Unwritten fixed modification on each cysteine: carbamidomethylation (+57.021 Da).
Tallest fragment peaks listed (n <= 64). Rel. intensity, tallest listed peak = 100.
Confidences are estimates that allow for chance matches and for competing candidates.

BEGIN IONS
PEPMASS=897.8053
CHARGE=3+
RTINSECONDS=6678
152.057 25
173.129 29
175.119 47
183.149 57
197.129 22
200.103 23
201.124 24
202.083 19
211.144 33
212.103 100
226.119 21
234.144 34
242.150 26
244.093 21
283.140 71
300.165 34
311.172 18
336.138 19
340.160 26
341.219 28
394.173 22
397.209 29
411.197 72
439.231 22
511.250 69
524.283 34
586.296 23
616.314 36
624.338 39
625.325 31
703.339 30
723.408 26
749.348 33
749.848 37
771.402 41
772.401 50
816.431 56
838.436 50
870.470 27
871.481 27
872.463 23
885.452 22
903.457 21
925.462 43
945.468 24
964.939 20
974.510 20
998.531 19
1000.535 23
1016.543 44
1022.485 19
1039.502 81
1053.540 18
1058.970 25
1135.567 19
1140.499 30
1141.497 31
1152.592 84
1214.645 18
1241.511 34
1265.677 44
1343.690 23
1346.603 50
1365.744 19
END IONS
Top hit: SIKNEMISIPNAQLLNSDVINYSK [almost certain, 99%]
Modified residues: none
Monoisotopic mass: 2690.3949 Da
Precursor error: -0.3 ppm
Cleavages seen: 15 of 23
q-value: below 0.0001
Neutral mass: 2690.394 Da
Order taken from the database: S1-I2, K3-M6, P10-Q13, S23-K24
Fragment annotation:
- a2, 173.129
- b2, 201.124
- y2, 234.144
- int. PNA, 283.140
- int. LLN, 341.219
- y3, 397.209
- int. PNAQ, 411.197
- y4, 511.250
- int. PNAQL, 524.283
- y5, 624.338
- b6, 703.339
- y6, 723.408
- b7, 816.431
- y7, 838.436
- b8-H2O, 885.452
- b8, 903.457
- y8, 925.462
- b9-H2O, 998.531
- b9, 1016.543
- y9-NH3, 1022.485
- y9, 1039.502
- y10-NH3, 1135.567
- y10, 1152.592
- y11, 1265.677

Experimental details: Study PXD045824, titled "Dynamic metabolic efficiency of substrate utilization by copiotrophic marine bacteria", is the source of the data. The study covers Alteromonas macleodii and Ruegeria pomeroyi DSS-3. Conditions of this sample: strain: DSS-3; material: cells; medium: glucose + acetate. Protease: trypsin. The experiment used Orbitrap Fusion as its mass spectrometer.